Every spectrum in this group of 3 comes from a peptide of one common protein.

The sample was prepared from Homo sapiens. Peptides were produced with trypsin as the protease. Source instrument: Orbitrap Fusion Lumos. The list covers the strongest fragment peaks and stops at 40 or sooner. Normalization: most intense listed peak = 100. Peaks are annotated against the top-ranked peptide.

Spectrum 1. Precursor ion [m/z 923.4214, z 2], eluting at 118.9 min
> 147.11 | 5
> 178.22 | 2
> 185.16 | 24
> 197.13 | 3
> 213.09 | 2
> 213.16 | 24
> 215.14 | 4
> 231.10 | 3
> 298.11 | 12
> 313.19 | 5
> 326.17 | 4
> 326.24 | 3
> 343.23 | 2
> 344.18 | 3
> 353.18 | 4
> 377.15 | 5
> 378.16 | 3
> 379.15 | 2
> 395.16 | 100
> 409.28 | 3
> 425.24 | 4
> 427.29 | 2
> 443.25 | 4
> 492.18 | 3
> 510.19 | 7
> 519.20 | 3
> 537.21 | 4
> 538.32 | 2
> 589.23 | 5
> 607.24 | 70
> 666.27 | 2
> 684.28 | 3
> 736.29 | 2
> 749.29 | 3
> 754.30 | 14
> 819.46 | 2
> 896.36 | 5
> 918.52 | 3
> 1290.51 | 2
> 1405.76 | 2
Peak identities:
mz,ion
147.11,y1
298.11,y2
395.16,y3
510.19,y4
607.24,y5
754.30,y6
1290.51,y11
213.16,b2
326.24,b3
427.29,b4
377.15,y3-H2O
492.18,y4-H2O
589.23,y5-H2O
736.29,y6-H2O
409.28,b4-H2O
538.32,b5-H2O
185.16,a2
197.13,int. IT-H2O
213.09,int. PD
215.14,int. IT
231.10,int. TE
326.17,int. ITE-H2O
344.18,int. ITE
378.16,int. TEF
443.25,int. VITE
Proposed peptides:
- IVITEFGTC[+57.0215]AFPDPC[+47.9847]K (confidence 0.90)

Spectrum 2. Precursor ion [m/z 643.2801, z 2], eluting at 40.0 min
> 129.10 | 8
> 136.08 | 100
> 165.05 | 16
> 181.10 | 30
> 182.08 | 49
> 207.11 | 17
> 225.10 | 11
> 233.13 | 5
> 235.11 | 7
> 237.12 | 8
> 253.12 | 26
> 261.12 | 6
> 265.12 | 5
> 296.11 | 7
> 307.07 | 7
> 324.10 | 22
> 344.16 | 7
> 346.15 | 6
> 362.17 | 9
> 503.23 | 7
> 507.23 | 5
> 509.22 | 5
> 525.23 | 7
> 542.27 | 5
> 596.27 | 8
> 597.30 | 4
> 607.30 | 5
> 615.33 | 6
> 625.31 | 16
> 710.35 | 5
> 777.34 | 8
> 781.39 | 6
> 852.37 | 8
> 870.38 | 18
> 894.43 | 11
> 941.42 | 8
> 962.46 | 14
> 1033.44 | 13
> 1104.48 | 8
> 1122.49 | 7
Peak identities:
mz,ion
182.08,y1
253.12,y2
777.34,y6
962.46,y8
1122.49,y9
324.10,b2
509.22,b4
870.38,b7
1033.44,b8
1104.48,b9
235.11,y2-H2O
852.37,b7-H2O
296.11,a2
233.13,int. PY-CO
237.12,int. YT-CO
261.12,int. PY
265.12,int. YT
344.16,int. PYT-H2O
346.15,int. C[+57.0215]GK
362.17,int. PYT
525.23,int. PYTY
596.27,int. PYTYA
136.08,Imm-Y
Proposed peptides:
- YC[+57.0215]GKPYTYAY (confidence 0.99)

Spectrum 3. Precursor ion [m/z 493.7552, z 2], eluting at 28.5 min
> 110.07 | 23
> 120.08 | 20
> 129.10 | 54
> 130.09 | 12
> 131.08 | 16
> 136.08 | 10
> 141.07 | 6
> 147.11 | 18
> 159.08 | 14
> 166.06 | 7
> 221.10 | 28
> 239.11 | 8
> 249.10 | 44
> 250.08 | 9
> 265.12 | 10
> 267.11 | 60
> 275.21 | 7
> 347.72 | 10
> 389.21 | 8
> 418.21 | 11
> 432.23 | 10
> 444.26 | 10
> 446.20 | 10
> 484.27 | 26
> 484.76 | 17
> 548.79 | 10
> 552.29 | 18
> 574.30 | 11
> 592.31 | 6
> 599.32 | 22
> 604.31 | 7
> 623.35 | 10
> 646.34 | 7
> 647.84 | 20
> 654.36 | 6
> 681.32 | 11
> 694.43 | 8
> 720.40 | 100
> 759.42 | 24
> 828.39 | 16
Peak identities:
mz,ion
147.11,y1
275.21,y2
623.35,y6
720.40,y7
267.11,b2
129.10,y1-H2O
130.09,y1-NH3
249.10,b2-H2O
239.11,a2
446.20,int. PAGGY
574.30,int. PAGGYK
110.07,Imm-H
136.08,Imm-Y
Proposed peptides:
- EHPAGGYKK (confidence 0.99)

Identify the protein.
Retinoid isomerohydrolase (RPE65, Q16518).

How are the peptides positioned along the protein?
EHPAGGYKK (6-14), IVITEFGTCAFPDPCK (98-113), YCGKPYTYAY (426-435).

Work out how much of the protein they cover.
Together they cover 35 out of 533 residues (7%).